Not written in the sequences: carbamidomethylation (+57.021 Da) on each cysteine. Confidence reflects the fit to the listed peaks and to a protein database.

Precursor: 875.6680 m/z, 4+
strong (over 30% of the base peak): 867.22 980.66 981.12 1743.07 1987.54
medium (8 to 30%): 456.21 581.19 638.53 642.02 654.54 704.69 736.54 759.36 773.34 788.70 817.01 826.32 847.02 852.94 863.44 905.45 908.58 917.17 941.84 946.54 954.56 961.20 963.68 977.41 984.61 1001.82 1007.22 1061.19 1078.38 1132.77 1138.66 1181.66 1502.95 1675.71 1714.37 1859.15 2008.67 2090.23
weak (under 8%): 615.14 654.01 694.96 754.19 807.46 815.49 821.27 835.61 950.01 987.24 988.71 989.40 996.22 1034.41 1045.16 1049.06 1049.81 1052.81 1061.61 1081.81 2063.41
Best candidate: YGVSITDECISWETTQQLILSAHEHLLNNK [90%]
Modifications: only the fixed ones | Calculated mass: 3498.7089 Da | Error: -18.9 ppm | Bonds covered: 12 of 29 | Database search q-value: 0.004
Fragment ions:
m/z 867.22: y7+
m/z 638.53: y11++
m/z 694.96: y12++
m/z 815.49: y14++
m/z 1859.15: y16+
m/z 980.66: y17++
m/z 1045.16: y18++
m/z 759.36: y19+++
m/z 1181.66: y20++
m/z 1061.19: y27+++
m/z 736.54: b7+
m/z 1138.66: b10+
m/z 1743.07: b15+

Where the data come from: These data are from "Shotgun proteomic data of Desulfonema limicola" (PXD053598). The sample was taken from Desulfonema limicola str. Jadebusen. Sample details: strain: Jadebusen; material: cells; extract: whole-cell urea/thiourea lysate, tryptic in-solution digest (shotgun). Proteolytic enzyme: trypsin. The instrument in this experiment was Bruker Daltonics amaZon series. The fragment scans are low resolution (about ±0.5 m/z).